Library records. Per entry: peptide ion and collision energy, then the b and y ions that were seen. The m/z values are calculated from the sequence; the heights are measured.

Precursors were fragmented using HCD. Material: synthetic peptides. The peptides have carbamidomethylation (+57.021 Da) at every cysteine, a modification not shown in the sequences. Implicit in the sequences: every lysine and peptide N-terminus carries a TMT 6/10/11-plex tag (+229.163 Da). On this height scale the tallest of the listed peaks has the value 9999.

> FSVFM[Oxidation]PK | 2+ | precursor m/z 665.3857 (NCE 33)
376.276 ... 1000 [y1]
377.239 ... 4899 [b1]
464.271 ... 3601 [b2]
473.328 ... 9999 [y2]
563.339 ... 4899 [b3]
620.364 ... 1700 [y3]
710.407 ... 3601 [b4]
767.432 ... 1800 [y4]
857.443 ... 1700 [b5]
866.501 ... 400 [y5]
953.533 ... 900 [y6]

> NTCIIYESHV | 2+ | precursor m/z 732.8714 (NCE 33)
255.145 ... 8998 [y2]
342.177 ... 5097 [y3]
344.213 ... 1000 [b1]
445.261 ... 700 [b2]
471.220 ... 1200 [y4]
561.268 ... 100 [y9^2]
605.291 ... 3100 [b3]
634.283 ... 1700 [y5]
674.332 ... 2300 [b9^2]
718.376 ... 7797 [b4]
747.367 ... 500 [y6]
831.460 ... 9999 [b5]
860.451 ... 100 [y7]
994.523 ... 3601 [b6]
1121.530 ... 100 [y9]
1123.566 ... 5898 [b7]
1210.598 ... 6098 [b8]

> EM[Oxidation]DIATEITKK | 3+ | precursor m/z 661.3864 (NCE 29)
359.213 ... 2199 [b1]
367.270 ... 1000 [y2^2]
376.276 ... 3000 [y1]
417.794 ... 2500 [y3^2]
474.336 ... 5200 [y4^2]
506.248 ... 300 [b2]
538.858 ... 1500 [y5^2]
589.381 ... 1600 [y6^2]
621.275 ... 3501 [b3]
624.900 ... 1999 [y7^2]
681.442 ... 9999 [y8^2]
733.534 ... 400 [y2]
734.359 ... 600 [b4]
738.956 ... 1400 [y9^2]
803.942 ... 700 [b10^2]
805.396 ... 500 [b5]
812.473 ... 900 [y10^2]
834.581 ... 1100 [y3]
947.665 ... 300 [y4]
1035.487 ... 900 [b7]

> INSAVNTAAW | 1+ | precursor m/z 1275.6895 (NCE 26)
343.254 ... 1500 [b1]
457.297 ... 1500 [b2]
544.329 ... 1700 [b3]
562.262 ... 100 [y5]
615.366 ... 5297 [b4]
714.435 ... 8998 [b5]
828.478 ... 4299 [b6]
929.525 ... 5000 [b7]
933.442 ... 300 [y9]
1000.562 ... 7797 [b8]
1071.600 ... 9999 [b9]

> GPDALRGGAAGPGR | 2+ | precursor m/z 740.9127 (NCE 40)
175.119 ... 5273 [y1]
287.192 ... 3091 [b1]
329.193 ... 909 [y3]
386.215 ... 1273 [y4]
457.252 ... 545 [y5]
491.781 ... 8363 [y11^2]
499.271 ... 9999 [b3]
570.308 ... 1817 [b4]
576.820 ... 1091 [b11^2]
585.310 ... 909 [y7]
642.332 ... 3818 [y8]
653.857 ... 1637 [b13^2]
683.393 ... 1091 [b5]
982.554 ... 1817 [y11]
1152.632 ... 1091 [b11]
1306.707 ... 3635 [b13]

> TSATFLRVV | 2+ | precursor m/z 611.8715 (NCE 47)
118.086 ... 400 [y1]
217.155 ... 1200 [y2]
331.218 ... 3100 [b1]
373.256 ... 1300 [y3]
418.250 ... 3300 [b2]
486.340 ... 700 [y4]
489.287 ... 5497 [b3]
503.798 ... 700 [b7^2]
590.335 ... 9999 [b4]
633.408 ... 600 [y5]
734.456 ... 400 [y6]
737.403 ... 3899 [b5]
805.493 ... 500 [y7]
850.487 ... 1300 [b6]
892.525 ... 800 [y8]